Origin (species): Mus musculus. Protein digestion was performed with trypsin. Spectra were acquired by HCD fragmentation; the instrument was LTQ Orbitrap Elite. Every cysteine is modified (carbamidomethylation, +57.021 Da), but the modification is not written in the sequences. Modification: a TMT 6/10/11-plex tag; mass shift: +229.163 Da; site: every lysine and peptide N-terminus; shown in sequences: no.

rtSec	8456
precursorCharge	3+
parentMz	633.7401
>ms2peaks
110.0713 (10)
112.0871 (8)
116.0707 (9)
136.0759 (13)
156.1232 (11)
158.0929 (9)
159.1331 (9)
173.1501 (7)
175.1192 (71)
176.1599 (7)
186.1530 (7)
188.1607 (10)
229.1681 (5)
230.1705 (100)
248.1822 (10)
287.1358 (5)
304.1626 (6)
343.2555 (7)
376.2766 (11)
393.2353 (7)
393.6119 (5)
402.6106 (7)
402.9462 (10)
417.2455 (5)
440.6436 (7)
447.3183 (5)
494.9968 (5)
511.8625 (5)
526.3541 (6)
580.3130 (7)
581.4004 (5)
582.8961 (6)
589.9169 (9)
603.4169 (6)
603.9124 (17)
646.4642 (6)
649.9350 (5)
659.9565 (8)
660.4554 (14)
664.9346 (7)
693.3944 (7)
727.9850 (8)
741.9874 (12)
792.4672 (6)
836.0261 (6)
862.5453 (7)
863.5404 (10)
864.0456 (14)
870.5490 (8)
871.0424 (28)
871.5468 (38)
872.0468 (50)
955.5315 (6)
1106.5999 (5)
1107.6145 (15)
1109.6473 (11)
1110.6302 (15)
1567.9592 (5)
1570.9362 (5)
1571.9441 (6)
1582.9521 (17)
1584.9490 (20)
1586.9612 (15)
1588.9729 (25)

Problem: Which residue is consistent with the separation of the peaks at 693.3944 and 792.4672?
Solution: It works out to 99.0728, which fits valine (V) (residue mass 99.0684).

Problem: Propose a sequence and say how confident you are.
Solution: KKYVIYIER
Confidence in the match: 0.99

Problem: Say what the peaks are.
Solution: 112.09 immonium R-NH3 | 136.08 immonium Y | 158.09 y1-NH3 | 175.12 y1 | 230.17 intact tag | 287.14 y2-NH3 | 304.16 y2 | 417.25 y3 | 580.31 y4 | 603.91 b4 2+ | 660.46 b5 2+ | 693.39 y5 | 741.99 b6 2+ | 792.47 y6 | 955.53 y7

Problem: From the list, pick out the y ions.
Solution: y1, y2, y3, y4, y5, y6 and y7.

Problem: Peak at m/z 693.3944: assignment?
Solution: m/z 693.3944: y5, the last 5 residues (IYIER), charge 1+.